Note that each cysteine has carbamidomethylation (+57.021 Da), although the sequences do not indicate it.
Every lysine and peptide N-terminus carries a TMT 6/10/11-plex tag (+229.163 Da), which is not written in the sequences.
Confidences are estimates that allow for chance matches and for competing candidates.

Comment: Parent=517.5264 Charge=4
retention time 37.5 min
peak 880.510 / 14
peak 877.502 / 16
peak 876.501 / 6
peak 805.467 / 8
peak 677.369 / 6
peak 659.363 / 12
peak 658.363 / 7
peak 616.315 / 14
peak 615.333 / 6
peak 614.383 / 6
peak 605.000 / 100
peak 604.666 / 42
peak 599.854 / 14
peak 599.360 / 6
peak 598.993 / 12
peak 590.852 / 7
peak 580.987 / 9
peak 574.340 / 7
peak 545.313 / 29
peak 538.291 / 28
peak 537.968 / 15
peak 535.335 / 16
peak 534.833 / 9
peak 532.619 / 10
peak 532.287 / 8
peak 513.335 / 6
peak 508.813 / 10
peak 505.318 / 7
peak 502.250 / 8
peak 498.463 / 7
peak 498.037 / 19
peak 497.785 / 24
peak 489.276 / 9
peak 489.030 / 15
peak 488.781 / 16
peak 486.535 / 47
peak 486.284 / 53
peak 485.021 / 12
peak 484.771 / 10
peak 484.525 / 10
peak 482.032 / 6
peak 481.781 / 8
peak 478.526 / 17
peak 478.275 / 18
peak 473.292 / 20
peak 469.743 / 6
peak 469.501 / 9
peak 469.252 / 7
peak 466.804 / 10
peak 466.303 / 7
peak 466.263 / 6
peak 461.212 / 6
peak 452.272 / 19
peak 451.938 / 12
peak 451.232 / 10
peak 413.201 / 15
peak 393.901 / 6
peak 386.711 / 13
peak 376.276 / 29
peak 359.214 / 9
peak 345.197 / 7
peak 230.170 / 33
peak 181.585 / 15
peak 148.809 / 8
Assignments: y1+ (376.276), y2+ (505.318), b1+ (359.214), b3+ (616.315), b4++ (386.711), b5++ (451.232), y3-H3PO4+ (574.340), y4-H3PO4++ (466.303), y5-H3PO4++ (534.833), cleaved tag (230.170)
Peptide: EQEREHKS(ph)EK - 0.90
Formula: C76[13C]12H147N21[15N]3O30P
Mass error: -0.1 ppm
Intensity explained: 14%
Bond coverage: 6 of 9
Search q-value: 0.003
Species: Plasmodium falciparum
Order not shown by the fragments: Q2-E3, H6-S8

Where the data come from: Taxonomy: Plasmodium falciparum 3D7. The sample: strain: 3D7 DiCre PP7-HA:loxP; material: schizonts (saponin-lysed parasite pellet); medium: RPMI 1640 with Albumax II in human erythrocytes; extract: SMOAC phosphopeptide enrichment, basic reversed-phase fractionation; tmt channels: vehicle (DMSO) vs rapamycin-induced PP7 disruption, 5 each; fraction: fraction 4. The digestion used trypsin. How were the spectra acquired? On Orbitrap Eclipse, using CID.